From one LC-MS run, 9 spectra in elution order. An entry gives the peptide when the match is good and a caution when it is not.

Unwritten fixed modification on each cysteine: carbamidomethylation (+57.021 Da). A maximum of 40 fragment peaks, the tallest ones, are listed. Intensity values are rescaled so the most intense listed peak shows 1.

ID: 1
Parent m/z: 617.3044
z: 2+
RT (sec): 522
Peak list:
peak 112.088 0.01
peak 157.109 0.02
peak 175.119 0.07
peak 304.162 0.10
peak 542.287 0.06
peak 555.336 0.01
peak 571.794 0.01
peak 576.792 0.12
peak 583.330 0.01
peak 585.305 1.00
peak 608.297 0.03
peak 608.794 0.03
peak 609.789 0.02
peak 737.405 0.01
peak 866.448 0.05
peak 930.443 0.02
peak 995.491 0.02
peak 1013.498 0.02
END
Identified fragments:
y1 +R: 175.119
y2 +E: 304.162
b5: 583.330
b8 +AM(+15.99)E: 930.443
y1-H2O: 157.109
y9-CH4SO: 1013.498
b7-CH4SO: 737.405
b8-CH4SO: 866.448
b9-CH4SO: 995.491
a5: 555.336
p-CH4SO++: 585.305
p-H2O++: 608.297
p-NH3++: 608.794
immonium R-NH3: 112.088
ID: RGQIQAM(+15.99)EER
Estimated confidence: 0.90
Chemical formula: C48H84N18O18S | Share of listed intensity explained: 87% | Protein match: Elongation factor G (fusA, Q0RRS4) | Location: 632-641 | Taxon: Frankia alni | Order taken from the database: R1-Q5, A6-E8

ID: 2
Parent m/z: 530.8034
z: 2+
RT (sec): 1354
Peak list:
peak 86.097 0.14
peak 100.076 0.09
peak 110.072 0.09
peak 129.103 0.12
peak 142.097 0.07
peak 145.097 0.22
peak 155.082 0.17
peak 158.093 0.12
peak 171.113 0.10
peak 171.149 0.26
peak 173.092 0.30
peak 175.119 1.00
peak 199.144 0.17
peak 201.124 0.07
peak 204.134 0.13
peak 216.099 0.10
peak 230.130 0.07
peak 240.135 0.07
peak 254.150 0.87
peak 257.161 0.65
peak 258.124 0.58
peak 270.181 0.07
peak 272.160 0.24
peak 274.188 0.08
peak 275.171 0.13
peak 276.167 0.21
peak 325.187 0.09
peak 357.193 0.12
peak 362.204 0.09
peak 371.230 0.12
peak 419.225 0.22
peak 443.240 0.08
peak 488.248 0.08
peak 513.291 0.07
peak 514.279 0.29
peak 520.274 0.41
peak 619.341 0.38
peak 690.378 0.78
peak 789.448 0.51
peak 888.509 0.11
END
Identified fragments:
y2 +GK: 204.134
y3 +A: 275.171
y4 +S: 362.204
y5 +G: 419.225
y6 +T: 520.274
y7 +V: 619.341
y8 +A: 690.378
y9 +V: 789.448
y10 +V: 888.509
b2 +AT: 173.092
b3 +V: 272.160
b4 +V: 371.230
y1-H2O: 129.103
y3-H2O: 257.161
b2-H2O: 155.082
b3-H2O: 254.150
a2: 145.097
int VA: 171.113
int VV-CO: 171.149
int VV: 199.144
int TV: 201.124
int GSA: 216.099
int VVA: 270.181
ID: ATVVAVTGSAGK
Estimated confidence: 0.99
Chemical formula: C45H81N13O16 | Share of listed intensity explained: 66% | Protein match: UDP-N-acetylmuramoyl-tripeptide--D-alanyl-D-alanine ligase (murF, Q0RNP5) | Location: 101-112 | Taxon: Frankia alni | Order taken from the database: A1-T2, G11-K12

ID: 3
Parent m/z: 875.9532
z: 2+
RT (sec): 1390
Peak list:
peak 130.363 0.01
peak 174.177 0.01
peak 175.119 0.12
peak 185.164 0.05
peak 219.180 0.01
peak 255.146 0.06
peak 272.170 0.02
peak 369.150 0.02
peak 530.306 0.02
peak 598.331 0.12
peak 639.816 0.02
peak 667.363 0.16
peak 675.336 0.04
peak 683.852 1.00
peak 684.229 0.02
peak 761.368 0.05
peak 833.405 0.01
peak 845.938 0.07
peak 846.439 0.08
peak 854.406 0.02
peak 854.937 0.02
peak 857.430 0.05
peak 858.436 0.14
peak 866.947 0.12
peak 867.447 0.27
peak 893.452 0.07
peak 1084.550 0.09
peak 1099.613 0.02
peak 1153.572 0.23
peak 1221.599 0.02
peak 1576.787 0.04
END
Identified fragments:
y1 +R: 175.119
y5: 530.306
y6 +H: 667.363
y8 +PE: 893.452
y10 +PY: 1153.572
y12++ +GR: 683.852
b6: 598.331
b8 +PY: 858.436
b10 +PE: 1084.550
b11 +H: 1221.599
b12++ +G: 639.816
b15 +LGQ: 1576.787
y12-NH3++: 675.336
y14-NH3++: 761.368
a2: 185.164
p-H2O++: 866.947
p-NH3++: 867.447
ID: LVGDGRPYPEHGLGQR
Estimated confidence: 0.90
Chemical formula: C76H119N25O23 | Share of listed intensity explained: 86% | Protein match: Transcription regulator of the Arc/MetJ class (FRAAL0085, Q0RUH2) | Location: 7-22 | Taxon: Frankia alni | Order taken from the database: L1-D4, G5-R6, P7-Y8, P9-E10, L13-Q15

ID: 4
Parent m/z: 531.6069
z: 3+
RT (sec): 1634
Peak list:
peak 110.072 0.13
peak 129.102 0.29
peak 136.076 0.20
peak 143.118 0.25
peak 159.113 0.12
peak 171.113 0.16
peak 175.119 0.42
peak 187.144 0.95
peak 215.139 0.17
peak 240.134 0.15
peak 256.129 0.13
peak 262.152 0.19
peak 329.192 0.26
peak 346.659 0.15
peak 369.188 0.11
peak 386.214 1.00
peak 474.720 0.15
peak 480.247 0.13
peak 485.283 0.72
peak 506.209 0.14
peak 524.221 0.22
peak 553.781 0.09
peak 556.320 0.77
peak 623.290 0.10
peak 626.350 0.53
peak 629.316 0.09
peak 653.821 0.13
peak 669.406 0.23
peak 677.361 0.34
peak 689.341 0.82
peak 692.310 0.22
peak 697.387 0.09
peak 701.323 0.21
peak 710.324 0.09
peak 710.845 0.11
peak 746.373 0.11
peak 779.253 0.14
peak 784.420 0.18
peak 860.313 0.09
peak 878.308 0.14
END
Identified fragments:
y6: 626.350
y7 +A: 697.387
y8 +S: 784.420
b7: 524.221
b8 +V: 623.290
b9 +S: 710.324
y1-H2O: 129.102
b7-H2O: 506.209
b9-H2O: 692.310
b9-H2O++: 346.659
immonium H: 110.072
ID: HGGGAGSVSVSAPGPLDK
Estimated confidence: 0.90
Chemical formula: C67H109N21O24 | Share of listed intensity explained: 20% | Protein match: SSD domain-containing protein (FRAAL6779, Q0RAY7) | Location: 814-831 | Taxon: Frankia alni | Order taken from the database: H1-S7, P13-K18

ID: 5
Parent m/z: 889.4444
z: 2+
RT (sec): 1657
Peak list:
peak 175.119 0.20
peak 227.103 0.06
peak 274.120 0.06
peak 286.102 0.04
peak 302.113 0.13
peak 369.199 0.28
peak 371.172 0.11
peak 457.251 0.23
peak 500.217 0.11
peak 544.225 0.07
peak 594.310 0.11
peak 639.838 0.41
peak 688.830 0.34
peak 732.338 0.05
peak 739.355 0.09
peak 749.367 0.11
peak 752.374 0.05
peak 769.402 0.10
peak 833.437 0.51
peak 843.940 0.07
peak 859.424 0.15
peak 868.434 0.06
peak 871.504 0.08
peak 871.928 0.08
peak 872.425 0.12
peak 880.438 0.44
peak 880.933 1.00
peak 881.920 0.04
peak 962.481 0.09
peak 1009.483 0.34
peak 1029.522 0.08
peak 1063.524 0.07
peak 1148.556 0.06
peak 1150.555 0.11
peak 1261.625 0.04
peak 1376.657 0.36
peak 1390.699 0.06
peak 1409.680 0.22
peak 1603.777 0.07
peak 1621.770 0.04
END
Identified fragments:
y1 +R: 175.119
y3 +HG: 369.199
y7: 749.367
y9 +PY: 1009.483
y11++ +IR: 639.838
b3 +CPI: 371.172
b4 +E: 500.217
b6 +IR: 769.402
b8 +PY: 1029.522
b12: 1409.680
b14 +HG: 1603.777
y7-NH3: 732.338
y10-NH3: 1148.556
b6-NH3: 752.374
p-H2O++: 880.438
p-NH3++: 880.933
ID: CPIEIRPYPPGEHGR
Estimated confidence: 0.90
Chemical formula: C78H120N24O22S | Share of listed intensity explained: 54% | Protein match: Small ribosomal subunit protein uS4 (rpsD, Q0RRP4) | Location: 31-45 | Taxon: Frankia alni | Order taken from the database: C1-I3, I5-R6, P7-Y8, P9-E12, H13-G14
Probable second peptide in the scan: DWTPESTEPAAHPNAR, charge 2, m/z 889.90; its peaks: b2 302.113, y4 457.251, y5 594.310, y8 833.437, y9 962.481, y10 1063.524, y11 1150.555, y13 1376.657

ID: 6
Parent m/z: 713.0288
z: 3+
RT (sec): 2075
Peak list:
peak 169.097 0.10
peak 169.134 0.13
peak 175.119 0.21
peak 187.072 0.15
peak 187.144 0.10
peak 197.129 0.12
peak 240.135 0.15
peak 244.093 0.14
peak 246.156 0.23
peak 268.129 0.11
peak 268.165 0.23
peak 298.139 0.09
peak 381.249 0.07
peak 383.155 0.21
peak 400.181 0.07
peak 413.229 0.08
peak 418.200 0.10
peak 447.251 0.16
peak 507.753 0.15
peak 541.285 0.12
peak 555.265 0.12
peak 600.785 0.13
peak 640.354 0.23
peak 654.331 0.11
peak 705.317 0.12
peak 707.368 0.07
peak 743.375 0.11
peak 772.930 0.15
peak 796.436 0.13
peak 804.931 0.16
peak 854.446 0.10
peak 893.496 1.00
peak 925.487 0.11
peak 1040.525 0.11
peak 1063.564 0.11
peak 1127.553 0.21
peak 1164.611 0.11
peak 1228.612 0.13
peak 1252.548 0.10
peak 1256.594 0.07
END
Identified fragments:
y1 +R: 175.119
y3 +HT: 413.229
y4 +Q: 541.285
y5 +V: 640.354
y7 +GV: 796.436
y8 +P: 893.496
y8++: 447.251
y9 +M(+15.99): 1040.525
y10 +S: 1127.553
y11 +T: 1228.612
y15++: 804.931
b2 +EG: 187.072
y10-CH4SO: 1063.564
y11-CH4SO: 1164.611
y15-CH4SO++: 772.930
b3-H2O: 268.129
b4-H2O: 383.155
int PV-CO: 169.134
int PV: 197.129
int DQ: 244.093
int PVA: 268.165
int PVAL: 381.249
int GVDQ: 400.181
ID: EGVDQPVALTSM(+15.99)PGVVQHTR
Estimated confidence: 0.99
Chemical formula: C90H149N27O31S | Share of listed intensity explained: 68% | Protein match: Delta-aminolevulinic acid dehydratase (hemB, Q0RS14) | Location: 19-38 | Taxon: Frankia alni | Order taken from the database: E1-G2, V3-Q5, P6-L9, G14-V15, H18-T19

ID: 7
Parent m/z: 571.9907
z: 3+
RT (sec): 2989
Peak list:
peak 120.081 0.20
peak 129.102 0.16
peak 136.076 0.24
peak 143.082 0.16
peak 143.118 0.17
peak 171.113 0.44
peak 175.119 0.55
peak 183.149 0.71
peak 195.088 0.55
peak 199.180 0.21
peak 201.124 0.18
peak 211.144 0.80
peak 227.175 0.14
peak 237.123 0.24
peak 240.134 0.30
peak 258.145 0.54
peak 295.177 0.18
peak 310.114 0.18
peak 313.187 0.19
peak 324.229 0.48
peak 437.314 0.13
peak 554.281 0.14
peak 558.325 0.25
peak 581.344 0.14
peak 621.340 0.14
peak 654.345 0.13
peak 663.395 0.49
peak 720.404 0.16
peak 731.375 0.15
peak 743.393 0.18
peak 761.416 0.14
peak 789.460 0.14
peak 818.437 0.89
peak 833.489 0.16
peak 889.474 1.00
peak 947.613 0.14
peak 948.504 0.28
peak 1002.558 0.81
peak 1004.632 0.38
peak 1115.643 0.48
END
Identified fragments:
y1 +R: 175.119
y6: 761.416
y7 +G: 818.437
y8 +A: 889.474
y9 +L: 1002.558
y10 +I: 1115.643
y10++: 558.325
y12++ +PI: 663.395
b2 +LG: 171.113
b3 +S: 258.145
y13-NH3++: 720.404
b3-H2O: 240.134
a2: 143.118
int PI-CO: 183.149
int II-CO: 199.180
int PI: 211.144
int II: 227.175
int PII: 324.229
int PIIL: 437.314
ID: LGSMPIILAGSEELKR
Estimated confidence: 0.99
Chemical formula: C75H132N20O23S | Share of listed intensity explained: 67% | Protein match: Probable acyl-CoA dehydrogenase fadE25 (FRAAL1982, Q0RPA1) | Location: 97-112 | Taxon: Frankia alni | Order taken from the database: L1-G2, P5-I6, S11-K15

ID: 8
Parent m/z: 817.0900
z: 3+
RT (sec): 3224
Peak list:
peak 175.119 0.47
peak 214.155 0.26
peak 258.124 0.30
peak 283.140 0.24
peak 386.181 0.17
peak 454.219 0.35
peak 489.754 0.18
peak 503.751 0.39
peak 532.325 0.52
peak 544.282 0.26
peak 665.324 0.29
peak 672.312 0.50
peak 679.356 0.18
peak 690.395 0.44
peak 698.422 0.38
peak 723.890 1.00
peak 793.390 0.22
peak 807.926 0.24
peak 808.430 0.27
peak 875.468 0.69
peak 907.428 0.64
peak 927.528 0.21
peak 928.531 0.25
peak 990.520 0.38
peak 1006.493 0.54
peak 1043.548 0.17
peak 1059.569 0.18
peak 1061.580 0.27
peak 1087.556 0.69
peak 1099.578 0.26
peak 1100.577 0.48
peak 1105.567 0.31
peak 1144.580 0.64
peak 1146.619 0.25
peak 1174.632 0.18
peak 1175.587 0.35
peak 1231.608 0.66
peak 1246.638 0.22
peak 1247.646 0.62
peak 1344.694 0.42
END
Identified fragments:
y1 +R: 175.119
y4 +PFI: 532.325
y6 +GT: 690.395
y8 +GQ: 875.468
y10 +PD: 1087.556
y10++: 544.282
y11 +G: 1144.580
y12 +S: 1231.608
y13 +L: 1344.694
b6: 665.324
b8 +GA: 793.390
b9 +N: 907.428
b9++: 454.219
b10 +V: 1006.493
b10++: 503.751
b11 +V: 1105.567
ID: EGHDLIGANVVLSGPDGQGTPFIR
Estimated confidence: 0.99
Chemical formula: C107H169N31O35 | Share of listed intensity explained: 50% | Protein match: Alpha-1,4-glucan:maltose-1-phosphate maltosyltransferase (glgE, Q0RDE5) | Location: 51-74 | Taxon: Frankia alni | Order taken from the database: E1-I6, G7-A8, P15-D16, G17-Q18, G19-T20, P21-I23

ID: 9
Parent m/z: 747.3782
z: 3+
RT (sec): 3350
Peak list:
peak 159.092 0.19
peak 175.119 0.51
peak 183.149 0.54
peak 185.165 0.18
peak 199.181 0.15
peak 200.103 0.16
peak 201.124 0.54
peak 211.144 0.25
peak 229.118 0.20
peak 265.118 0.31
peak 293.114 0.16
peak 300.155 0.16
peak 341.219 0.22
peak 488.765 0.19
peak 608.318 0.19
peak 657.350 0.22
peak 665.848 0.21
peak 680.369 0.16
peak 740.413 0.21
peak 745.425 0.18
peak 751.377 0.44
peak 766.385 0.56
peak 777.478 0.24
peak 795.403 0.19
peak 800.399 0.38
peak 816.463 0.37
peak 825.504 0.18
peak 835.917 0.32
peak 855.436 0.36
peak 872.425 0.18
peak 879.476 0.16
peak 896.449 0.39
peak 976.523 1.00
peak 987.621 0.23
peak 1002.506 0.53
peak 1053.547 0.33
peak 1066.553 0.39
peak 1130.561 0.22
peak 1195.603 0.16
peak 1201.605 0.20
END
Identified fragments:
y1 +R: 175.119
y7: 745.425
y8 +A: 816.463
ID: HMHEFGTTIEQLAEIAVSAR
Estimated confidence: 0.60
Probable second peptide in the scan: ADIEGLTDASSLFR, charge 2, m/z 747.88; its peaks: b3 300.155, y6 680.369, y7 795.403, y8 896.449, y10 1066.553, y11 1195.603

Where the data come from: Species of origin: Frankia alni ACN14a. Sample conditions: strain: ACN14a. Proteins were proteolysed with trypsin. Instrument | Q Exactive.